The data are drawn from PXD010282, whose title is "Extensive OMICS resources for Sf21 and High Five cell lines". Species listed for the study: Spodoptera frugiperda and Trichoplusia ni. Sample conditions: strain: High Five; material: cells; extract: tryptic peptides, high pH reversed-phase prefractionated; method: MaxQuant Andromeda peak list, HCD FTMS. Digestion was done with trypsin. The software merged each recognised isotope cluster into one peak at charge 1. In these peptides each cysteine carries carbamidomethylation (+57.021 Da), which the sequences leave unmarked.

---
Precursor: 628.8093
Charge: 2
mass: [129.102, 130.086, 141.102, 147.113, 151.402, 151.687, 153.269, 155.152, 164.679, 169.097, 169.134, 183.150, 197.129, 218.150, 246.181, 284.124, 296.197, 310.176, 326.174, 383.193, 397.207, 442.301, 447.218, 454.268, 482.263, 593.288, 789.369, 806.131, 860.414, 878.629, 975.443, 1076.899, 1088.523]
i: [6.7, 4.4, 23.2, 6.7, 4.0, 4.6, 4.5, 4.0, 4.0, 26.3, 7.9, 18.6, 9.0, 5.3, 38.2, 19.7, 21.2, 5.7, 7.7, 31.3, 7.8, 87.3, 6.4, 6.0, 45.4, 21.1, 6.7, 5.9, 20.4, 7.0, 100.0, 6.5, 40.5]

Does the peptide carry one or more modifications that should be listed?
Yes, deamidation on N4.

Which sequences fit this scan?
APIN[Deamidated]ANDINDAK
Est. probability: 99%

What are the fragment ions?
{"147.113": "y1", "218.150": "y2", "447.218": "y4", "789.369": "y7", "860.414": "y8", "975.443": "y9", "1088.523": "y10", "593.288": "y11^2", "169.097": "b2", "397.207": "b4", "129.102": "y1-18", "130.086": "y1-17", "141.102": "a2", "326.174": "int PIN[Deamidated]"}